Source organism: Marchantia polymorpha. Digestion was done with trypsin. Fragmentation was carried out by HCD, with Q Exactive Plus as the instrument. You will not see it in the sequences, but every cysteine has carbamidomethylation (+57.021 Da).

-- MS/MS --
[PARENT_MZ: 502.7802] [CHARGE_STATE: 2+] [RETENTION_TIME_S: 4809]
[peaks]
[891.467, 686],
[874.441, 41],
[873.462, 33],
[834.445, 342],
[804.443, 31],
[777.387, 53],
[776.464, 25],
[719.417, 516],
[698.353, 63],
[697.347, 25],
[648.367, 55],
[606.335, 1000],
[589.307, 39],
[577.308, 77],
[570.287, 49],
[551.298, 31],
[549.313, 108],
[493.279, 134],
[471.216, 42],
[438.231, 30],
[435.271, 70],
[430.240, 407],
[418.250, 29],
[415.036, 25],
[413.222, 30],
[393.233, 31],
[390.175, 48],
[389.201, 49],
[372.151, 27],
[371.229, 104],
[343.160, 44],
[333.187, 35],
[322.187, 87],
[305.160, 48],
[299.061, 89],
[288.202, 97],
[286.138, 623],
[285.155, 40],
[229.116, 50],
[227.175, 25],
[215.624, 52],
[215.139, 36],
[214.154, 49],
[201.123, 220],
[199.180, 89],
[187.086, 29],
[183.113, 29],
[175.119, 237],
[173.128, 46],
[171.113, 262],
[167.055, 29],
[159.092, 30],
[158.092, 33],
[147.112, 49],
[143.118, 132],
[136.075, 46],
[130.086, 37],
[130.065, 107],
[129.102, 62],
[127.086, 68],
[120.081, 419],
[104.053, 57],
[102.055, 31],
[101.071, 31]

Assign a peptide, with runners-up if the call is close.
LGDIGNLFR
Est. probability: 0.99

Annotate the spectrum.
120.081 Imm-F, 143.118 a2, 158.092 y1-NH3, 171.113 b2, 175.119 y1, 201.123 DI-CO internal, 229.116 DI internal, 285.155 IGN internal, 286.138 b3, 305.160 y2-NH3, 322.187 y2, 343.160 GDIG internal, 435.271 y3, 438.231 b5-H2O, 549.313 y4, 570.287 b6, 589.307 y5-NH3, 606.335 y5, 719.417 y6, 834.445 y7, 873.462 y8-H2O, 874.441 y8-NH3, 891.467 y8

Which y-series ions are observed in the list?
y1, y2, y3, y4, y5, y6, y7 and y8.